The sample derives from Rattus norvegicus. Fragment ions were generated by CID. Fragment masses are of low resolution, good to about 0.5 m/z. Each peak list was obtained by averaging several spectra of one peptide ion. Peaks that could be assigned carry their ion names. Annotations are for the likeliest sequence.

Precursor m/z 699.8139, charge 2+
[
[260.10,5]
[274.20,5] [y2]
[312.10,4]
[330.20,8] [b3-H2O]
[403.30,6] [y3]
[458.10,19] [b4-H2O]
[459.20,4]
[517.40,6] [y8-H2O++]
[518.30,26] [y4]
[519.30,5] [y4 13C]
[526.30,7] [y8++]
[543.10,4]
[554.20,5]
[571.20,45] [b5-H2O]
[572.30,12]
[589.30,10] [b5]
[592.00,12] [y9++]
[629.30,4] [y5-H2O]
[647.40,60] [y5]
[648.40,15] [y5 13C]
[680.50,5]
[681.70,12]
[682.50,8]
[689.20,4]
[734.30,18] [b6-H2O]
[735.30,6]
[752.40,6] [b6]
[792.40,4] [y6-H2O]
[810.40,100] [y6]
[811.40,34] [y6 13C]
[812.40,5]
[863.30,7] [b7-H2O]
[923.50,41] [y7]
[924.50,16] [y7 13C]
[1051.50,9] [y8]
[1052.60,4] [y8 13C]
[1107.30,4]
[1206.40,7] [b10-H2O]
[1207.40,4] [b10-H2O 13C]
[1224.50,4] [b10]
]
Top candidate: ESMQLYEDEVR
How sure: 0.99
Molecular formula: C58H91N15O23S